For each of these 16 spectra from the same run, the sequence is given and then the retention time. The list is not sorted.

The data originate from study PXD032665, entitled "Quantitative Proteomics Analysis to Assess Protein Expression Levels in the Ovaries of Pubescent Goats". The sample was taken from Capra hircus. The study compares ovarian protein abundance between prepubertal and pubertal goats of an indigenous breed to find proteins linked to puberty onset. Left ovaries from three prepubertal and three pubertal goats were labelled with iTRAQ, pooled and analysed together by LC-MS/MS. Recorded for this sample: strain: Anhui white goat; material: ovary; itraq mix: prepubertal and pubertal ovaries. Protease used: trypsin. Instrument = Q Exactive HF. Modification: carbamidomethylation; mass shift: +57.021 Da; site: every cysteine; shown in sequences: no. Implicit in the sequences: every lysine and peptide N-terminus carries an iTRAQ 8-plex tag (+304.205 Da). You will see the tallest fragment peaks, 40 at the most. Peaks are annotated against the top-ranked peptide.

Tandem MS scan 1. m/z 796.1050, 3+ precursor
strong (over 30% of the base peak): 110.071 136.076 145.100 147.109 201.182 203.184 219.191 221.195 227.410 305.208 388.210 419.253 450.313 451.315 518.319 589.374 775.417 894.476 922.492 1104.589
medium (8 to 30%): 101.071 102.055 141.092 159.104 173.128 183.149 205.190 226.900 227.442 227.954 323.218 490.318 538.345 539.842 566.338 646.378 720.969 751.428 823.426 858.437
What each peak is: 451.315 (y1 +K), 566.338 (y2 +D), 751.428 (y4 +NA), 419.253 (b1 +N), 518.319 (b2 +V), 646.378 (b3 +Q), 775.417 (b4 +E), 922.492 (b5 +F), 1104.589 (b7-H2O), 490.318 (a2), 101.071 (Q immonium), 102.055 (E immonium), 305.208 (whole tag)
Call: NVQEFLSLTGIENADK
Confidence in the match: near certain, 99%
Lower-ranked matches: none close
RT: 56.5 min

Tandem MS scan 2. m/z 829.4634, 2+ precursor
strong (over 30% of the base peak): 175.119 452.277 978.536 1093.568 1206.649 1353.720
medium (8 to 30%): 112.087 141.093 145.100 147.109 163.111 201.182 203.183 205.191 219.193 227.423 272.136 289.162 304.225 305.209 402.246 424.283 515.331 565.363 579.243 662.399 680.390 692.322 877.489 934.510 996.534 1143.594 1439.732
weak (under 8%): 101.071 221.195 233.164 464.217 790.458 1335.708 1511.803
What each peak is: 175.119 (y1 +R), 289.162 (y2 +N), 402.246 (y3 +L), 515.331 (y4 +I), 662.399 (y5 +F), 790.458 (y6 +Q), 877.489 (y7 +S), 978.536 (y8 +T), 1093.568 (y9 +D), 1206.649 (y10 +I), 452.277 (b1 +F), 565.363 (b2 +I), 680.390 (b3 +D), 996.534 (b6 +TSQ), 1143.594 (b7 +F), 272.136 (y2-NH3), 424.283 (a1), 464.217 (internal TSQF), 101.071 (Q immonium), 112.087 (R-NH3 immonium)
Call: FIDTSQFILNR
Confidence in the match: near certain, 99%
Lower-ranked matches: none close
RT: 53.2 min

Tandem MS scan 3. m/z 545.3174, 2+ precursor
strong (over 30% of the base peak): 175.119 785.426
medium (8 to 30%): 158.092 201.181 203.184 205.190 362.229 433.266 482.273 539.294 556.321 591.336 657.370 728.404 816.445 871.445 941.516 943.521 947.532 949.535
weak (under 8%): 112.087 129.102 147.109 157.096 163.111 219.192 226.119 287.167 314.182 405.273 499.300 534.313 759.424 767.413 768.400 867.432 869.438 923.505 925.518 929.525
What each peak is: 175.119 (y1 +R), 499.300 (y5), 556.321 (y6 +G), 657.370 (y7 +T), 728.404 (y8 +A), 362.229 (b1 +G), 433.266 (b2 +A), 534.313 (b3 +T), 591.336 (b4 +G), 759.424 (b6 +PA), 816.445 (b7 +G), 158.092 (y1-NH3), 314.182 (y3-NH3), 482.273 (y5-NH3), 539.294 (y6-NH3), 405.273 (a2), 226.119 (internal GPA), 112.087 (R-NH3 immonium)
Call: GATGPAGVR
Confidence in the match: near certain, 99%
Lower-ranked matches: none close
RT: 20.6 min

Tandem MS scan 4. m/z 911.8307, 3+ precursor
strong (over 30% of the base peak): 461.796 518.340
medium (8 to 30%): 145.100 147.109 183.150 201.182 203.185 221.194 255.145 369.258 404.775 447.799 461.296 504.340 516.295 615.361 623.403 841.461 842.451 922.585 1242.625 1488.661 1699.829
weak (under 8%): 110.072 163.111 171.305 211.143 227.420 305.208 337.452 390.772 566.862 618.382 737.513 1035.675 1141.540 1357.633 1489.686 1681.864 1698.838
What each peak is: 516.295 (y4), 615.361 (y5 +V), 841.461 (y7 +PE), 1242.625 (y11), 1357.633 (y12 +D), 1488.661 (y13 +M), 1698.838 (y15 +PI), 737.513 (b1 +K), 369.258 (b1++), 404.775 (b2++ +A), 922.585 (b3 +N), 461.796 (b3++), 1035.675 (b4 +I), 518.340 (b4++), 566.862 (b5++ +P), 623.403 (b6++ +I), 255.145 (y2-NH3), 183.150 (internal IP-CO), 211.143 (internal IP), 1699.829 (y15 13C)
Call: KANIPIMDTGENPEVPFPR
Confidence in the match: near certain, 99%
Lower-ranked matches: none close
RT: 47.1 min

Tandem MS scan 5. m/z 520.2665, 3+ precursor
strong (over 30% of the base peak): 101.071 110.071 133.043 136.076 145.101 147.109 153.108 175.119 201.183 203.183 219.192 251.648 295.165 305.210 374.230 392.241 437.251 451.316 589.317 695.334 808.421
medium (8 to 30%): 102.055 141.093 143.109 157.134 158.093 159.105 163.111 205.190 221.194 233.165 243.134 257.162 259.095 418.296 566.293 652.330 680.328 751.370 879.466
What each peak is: 175.119 (y1 +R), 437.251 (y3 +YV), 566.293 (y4 +E), 695.334 (y5 +E), 808.421 (y6 +L), 879.466 (y7 +A), 392.241 (b1 +S), 680.328 (b3 +QC), 751.370 (b4 +A), 158.093 (y1-NH3), 257.162 (y2-NH3), 652.330 (a3), 101.071 (Q immonium), 102.055 (E immonium), 133.043 (C(cam) immonium), 136.076 (Y immonium), 305.210 (whole tag)
Call: SQCALEEYVR
Confidence in the match: near certain, 99%
Lower-ranked matches: none close
RT: 37.1 min

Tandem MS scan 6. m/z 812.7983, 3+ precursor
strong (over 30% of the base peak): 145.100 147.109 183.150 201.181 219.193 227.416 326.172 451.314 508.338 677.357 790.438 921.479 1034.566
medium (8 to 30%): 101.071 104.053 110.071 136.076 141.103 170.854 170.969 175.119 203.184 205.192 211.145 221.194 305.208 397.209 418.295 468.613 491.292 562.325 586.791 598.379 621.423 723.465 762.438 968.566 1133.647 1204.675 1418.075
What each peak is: 451.314 (y1 +K), 508.338 (y2 +G), 621.423 (y3 +L), 491.292 (b1 +W), 562.325 (b2 +A), 677.357 (b3 +D), 790.438 (b4 +L), 921.479 (b5 +M), 1034.566 (b6 +L), 1133.647 (b7 +V), 1204.675 (b8 +A), 183.150 (internal PL-CO), 211.145 (internal PL), 326.172 (internal PLD), 397.209 (internal APLD), 104.053 (M immonium)
Call: WADLMLVAPLDANTLGK
Confidence in the match: near certain, 99%
Lower-ranked matches: none close
RT: 59.0 min

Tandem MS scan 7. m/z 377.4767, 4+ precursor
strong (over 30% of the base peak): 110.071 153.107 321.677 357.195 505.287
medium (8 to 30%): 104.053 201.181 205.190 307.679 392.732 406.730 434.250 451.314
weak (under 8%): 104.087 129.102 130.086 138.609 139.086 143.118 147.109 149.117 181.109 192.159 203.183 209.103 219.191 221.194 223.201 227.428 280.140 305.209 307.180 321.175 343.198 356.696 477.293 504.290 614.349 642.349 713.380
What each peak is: 451.314 (y1 +K), 434.250 (b1 +E), 505.287 (b2 +A), 642.349 (b3 +H), 321.677 (b3++), 713.380 (b4 +A), 357.195 (b4++), 406.730 (b5++ +V), 477.293 (a2), 614.349 (a3), 181.109 (internal AH-CO), 209.103 (internal AH), 280.140 (internal AHA), 104.053 (M immonium), 110.071 (H immonium), 305.209 (whole tag)
Call: EAHAVLMK
Confidence in the match: near certain, 99%
Lower-ranked matches: none close
RT: 29.3 min

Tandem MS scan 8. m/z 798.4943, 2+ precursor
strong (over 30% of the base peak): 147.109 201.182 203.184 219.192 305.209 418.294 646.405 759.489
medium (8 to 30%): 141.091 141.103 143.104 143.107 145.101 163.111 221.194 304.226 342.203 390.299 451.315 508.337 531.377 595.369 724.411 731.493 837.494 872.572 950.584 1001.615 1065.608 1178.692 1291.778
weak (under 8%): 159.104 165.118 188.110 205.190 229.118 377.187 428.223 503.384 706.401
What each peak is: 451.315 (y1 +K), 508.337 (y2 +G), 595.369 (y3 +S), 724.411 (y4 +E), 837.494 (y5 +I), 950.584 (y6 +L), 1065.608 (y7 +D), 1178.692 (y8 +L), 418.294 (b1 +I), 531.377 (b2 +L), 646.405 (b3 +D), 759.489 (b4 +L), 872.572 (b5 +I), 1001.615 (b6 +E), 706.401 (y4-H2O), 390.299 (a1), 503.384 (a2), 731.493 (a4), 229.118 (internal LD), 342.203 (internal LDL), 305.209 (whole tag)
Call: ILDLIESGK
Confidence in the match: near certain, 99%
Lower-ranked matches: none close
RT: 56.7 min

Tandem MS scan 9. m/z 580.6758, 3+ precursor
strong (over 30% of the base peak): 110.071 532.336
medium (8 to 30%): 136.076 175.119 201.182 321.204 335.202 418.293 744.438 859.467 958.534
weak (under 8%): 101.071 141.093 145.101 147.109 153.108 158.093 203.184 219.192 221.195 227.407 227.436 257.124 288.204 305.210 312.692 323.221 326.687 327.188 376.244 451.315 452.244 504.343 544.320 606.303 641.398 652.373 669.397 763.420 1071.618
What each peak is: 175.119 (y1 +R), 288.204 (y2 +L), 544.320 (y4 +QQ), 744.438 (y6 +SL), 859.467 (y7 +D), 958.534 (y8 +V), 1071.618 (y9 +L), 418.293 (b1 +L), 532.336 (b2 +N), 669.397 (b3 +H), 335.202 (b3++), 158.093 (y1-NH3), 652.373 (b3-NH3), 326.687 (b3-NH3++), 504.343 (a2), 641.398 (a3), 257.124 (internal QQ), 101.071 (Q immonium), 110.071 (H immonium)
Call: LNHLVDSLQQLR
Confidence in the match: near certain, 99%
Lower-ranked matches: none close
RT: 51.0 min

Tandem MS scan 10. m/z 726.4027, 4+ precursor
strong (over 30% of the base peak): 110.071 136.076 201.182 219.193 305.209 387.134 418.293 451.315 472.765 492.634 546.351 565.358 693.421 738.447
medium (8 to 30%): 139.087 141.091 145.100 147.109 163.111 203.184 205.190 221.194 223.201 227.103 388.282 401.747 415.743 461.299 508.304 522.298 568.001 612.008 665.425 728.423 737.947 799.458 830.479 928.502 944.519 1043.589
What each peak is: 451.315 (y1 +K), 565.358 (y2 +N), 728.423 (y3 +Y), 799.458 (y4 +A), 928.502 (y5 +E), 418.293 (b1 +L), 546.351 (b2 +Q), 693.421 (b3 +F), 830.479 (b4 +H), 415.743 (b4++), 944.519 (b5 +N), 472.765 (b5++), 1043.589 (b6 +V), 522.298 (b6++), 738.447 (b7++ +K), 492.634 (b7+++), 568.001 (b9+++ +PE), 665.425 (a3), 227.103 (internal PE), 387.134 (internal PEC), 110.071 (H immonium), 136.076 (Y immonium), 305.209 (whole tag)
Call: LQFHNVKPECLEAYNK
Confidence in the match: near certain, 99%
Lower-ranked matches: none close
RT: 38.4 min

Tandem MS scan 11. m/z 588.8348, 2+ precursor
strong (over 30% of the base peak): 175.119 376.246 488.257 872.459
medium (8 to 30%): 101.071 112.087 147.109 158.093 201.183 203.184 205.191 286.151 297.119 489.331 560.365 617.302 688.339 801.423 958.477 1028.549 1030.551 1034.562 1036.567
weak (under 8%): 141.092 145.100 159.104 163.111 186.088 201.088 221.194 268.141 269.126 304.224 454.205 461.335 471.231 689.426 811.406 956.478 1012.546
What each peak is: 175.119 (y1 +R), 488.257 (y4 +GQQ), 617.302 (y5 +E), 688.339 (y6 +A), 801.423 (y7 +L), 376.246 (b1 +A), 489.331 (b2 +L), 560.365 (b3 +A), 689.426 (b4 +E), 158.093 (y1-NH3), 286.151 (y2-NH3), 471.231 (y4-NH3), 461.335 (a2), 186.088 (internal GQ), 201.088 (internal AE), 101.071 (Q immonium), 112.087 (R-NH3 immonium)
Call: ALAEGQQR
Confidence in the match: near certain, 99%
Lower-ranked matches: none close
RT: 21.5 min

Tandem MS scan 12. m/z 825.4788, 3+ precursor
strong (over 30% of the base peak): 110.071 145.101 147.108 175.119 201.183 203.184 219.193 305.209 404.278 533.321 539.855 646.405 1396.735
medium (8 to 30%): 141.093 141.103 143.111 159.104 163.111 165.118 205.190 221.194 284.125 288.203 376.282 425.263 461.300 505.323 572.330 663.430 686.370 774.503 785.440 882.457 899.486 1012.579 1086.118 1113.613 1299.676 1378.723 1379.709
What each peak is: 175.119 (y1 +R), 288.203 (y2 +L), 425.263 (y3 +H), 572.330 (y4 +F), 686.370 (y5 +N), 785.440 (y6 +V), 899.486 (y7 +N), 1012.579 (y8 +L), 1113.613 (y9 +T), 1299.676 (y11 +GE), 1396.735 (y12 +P), 404.278 (b1 +V), 533.321 (b2 +E), 646.405 (b3 +L), 539.855 (b4++ +K), 882.457 (y7-NH3), 1378.723 (y12-H2O), 1379.709 (y12-NH3), 376.282 (a1), 505.323 (a2), 284.125 (internal PGE), 110.071 (H immonium), 305.209 (whole tag)
Call: VELKPGETLNVNFHLR
Confidence in the match: near certain, 99%
Lower-ranked matches: none close
RT: 44.1 min

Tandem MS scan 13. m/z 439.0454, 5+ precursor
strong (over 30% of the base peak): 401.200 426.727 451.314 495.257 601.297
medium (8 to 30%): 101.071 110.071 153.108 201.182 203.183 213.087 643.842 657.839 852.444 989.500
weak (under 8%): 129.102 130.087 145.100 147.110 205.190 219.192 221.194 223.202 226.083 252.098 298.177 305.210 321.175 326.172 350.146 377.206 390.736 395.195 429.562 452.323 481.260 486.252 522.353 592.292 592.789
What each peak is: 451.314 (y1 +K), 522.353 (y2 +A), 852.444 (b4), 426.727 (b4++), 989.500 (b5 +H), 495.257 (b5++), 601.297 (b7++ +PD), 401.200 (b7+++), 657.839 (b8++ +L), 486.252 (b5-H2O++), 592.292 (b7-H2O++), 592.789 (b7-NH3++), 213.087 (internal PD), 326.172 (internal PDL), 350.146 (internal DHP), 101.071 (Q immonium), 110.071 (H immonium), 305.210 (whole tag)
Call: FREDHPDLIQNAK
Confidence in the match: near certain, 99%
Lower-ranked matches: none close
RT: 32.0 min

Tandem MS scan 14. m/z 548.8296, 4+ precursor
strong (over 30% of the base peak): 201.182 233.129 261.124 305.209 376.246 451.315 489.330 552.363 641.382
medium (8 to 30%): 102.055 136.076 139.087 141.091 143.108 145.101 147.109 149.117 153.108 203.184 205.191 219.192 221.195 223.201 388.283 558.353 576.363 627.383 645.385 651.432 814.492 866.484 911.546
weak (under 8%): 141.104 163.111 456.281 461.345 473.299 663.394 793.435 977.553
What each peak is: 451.315 (y1 +K), 552.363 (y2 +T), 651.432 (y3 +V), 814.492 (y4 +Y), 911.546 (y5 +P), 456.281 (y5++), 376.246 (b1 +A), 489.330 (b2 +L), 576.363 (b3 +S), 663.394 (b4 +S), 641.382 (b7++ +EGK), 558.353 (b3-H2O), 645.385 (b4-H2O), 233.129 (internal PY-CO), 261.124 (internal PY), 102.055 (E immonium), 136.076 (Y immonium), 305.209 (whole tag)
Call: ALSSEGKPYVTK
Confidence in the match: near certain, 99%
Lower-ranked matches: none close
RT: 32.3 min

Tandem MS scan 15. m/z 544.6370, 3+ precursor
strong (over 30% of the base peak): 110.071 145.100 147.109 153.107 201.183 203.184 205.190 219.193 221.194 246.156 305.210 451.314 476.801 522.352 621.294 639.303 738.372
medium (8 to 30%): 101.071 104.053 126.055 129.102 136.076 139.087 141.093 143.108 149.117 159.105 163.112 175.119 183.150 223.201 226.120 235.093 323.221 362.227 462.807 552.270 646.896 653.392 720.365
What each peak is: 451.314 (y1 +K), 522.352 (y2 +A), 653.392 (y3 +M), 552.270 (b2 +SC), 639.303 (b3 +S), 738.372 (b4 +V), 621.294 (b3-H2O), 720.365 (b4-H2O), 101.071 (Q immonium), 104.053 (M immonium), 305.210 (whole tag)
Call: SCSVLQMAK
Confidence in the match: near certain, 99%
Lower-ranked matches: none close
RT: 36.9 min

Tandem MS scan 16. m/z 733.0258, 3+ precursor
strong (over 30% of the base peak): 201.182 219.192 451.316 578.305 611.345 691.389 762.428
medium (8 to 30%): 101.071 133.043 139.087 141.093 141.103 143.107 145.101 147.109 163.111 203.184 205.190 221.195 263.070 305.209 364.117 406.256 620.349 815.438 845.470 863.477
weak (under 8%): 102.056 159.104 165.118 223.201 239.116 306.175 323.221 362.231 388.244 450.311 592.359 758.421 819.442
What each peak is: 451.316 (y1 +K), 611.345 (y2 +C), 306.175 (y2++), 758.421 (y3 +F), 815.438 (y4 +G), 406.256 (b1 +T), 578.305 (b3 +GD), 691.389 (b4 +I), 762.428 (b5 +A), 863.477 (b6 +T), 845.470 (b6-H2O), 263.070 (internal M(ox)D), 364.117 (internal TM(ox)D), 101.071 (Q immonium), 102.056 (E immonium), 133.043 (C(cam) immonium), 305.209 (whole tag)
Call: TGDIATM(ox)DEQGFCK
Confidence in the match: near certain, 99%
Lower-ranked matches: none close
RT: 34.1 min